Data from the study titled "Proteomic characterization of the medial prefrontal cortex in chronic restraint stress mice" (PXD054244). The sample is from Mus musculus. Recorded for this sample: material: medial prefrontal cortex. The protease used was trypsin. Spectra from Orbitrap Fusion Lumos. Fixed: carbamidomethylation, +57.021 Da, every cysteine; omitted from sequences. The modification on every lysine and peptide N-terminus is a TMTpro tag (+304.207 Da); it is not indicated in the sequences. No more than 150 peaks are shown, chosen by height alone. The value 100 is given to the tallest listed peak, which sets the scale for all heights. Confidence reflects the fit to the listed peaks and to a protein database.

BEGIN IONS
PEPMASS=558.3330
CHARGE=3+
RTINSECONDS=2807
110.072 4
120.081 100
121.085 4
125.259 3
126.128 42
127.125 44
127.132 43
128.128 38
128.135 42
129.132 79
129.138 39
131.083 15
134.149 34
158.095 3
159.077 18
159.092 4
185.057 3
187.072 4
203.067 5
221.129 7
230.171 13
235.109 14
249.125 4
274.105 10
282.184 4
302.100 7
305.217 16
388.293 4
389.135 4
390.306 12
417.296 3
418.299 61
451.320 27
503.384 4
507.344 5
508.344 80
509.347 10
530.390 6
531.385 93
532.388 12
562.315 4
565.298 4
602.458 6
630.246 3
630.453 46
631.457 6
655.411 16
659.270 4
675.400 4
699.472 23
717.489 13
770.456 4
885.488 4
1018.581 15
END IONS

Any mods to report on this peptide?
No, nothing to report.

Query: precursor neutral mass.
1671.977 Da, obtained as 3 × (m/z − 1.00728).

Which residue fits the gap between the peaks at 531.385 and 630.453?
The spacing comes out at 99.068. That corresponds to valine (V), residue mass 99.068.

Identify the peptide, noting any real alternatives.
LLVSADDFGK
Est. probability: 0.99

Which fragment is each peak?
120.081 -> Imm-F, 121.085 -> Imm-F 13C, 126.128 -> tag reporter, 127.125 -> tag reporter, 127.132 -> tag reporter, 128.128 -> tag reporter, 128.135 -> tag reporter, 129.132 -> tag reporter, 129.138 -> tag reporter, 131.083 -> int SA-CO, 134.149 -> tag reporter, 159.077 -> int SA, 187.072 -> int AD, 274.105 -> int SAD, 302.100 -> int ADD, 305.217 -> intact tag, 390.306 -> a1+, 418.299 -> b1+, 451.320 -> y1+, 503.384 -> a2+, 508.344 -> y2+, 509.347 -> y2+ 13C, 531.385 -> b2+, 532.388 -> b2+ 13C, 602.458 -> a3+, 630.453 -> b3+, 631.457 -> b3+ 13C, 655.411 -> y3+, 699.472 -> b4-H2O+, 717.489 -> b4+, 1018.581 -> b7+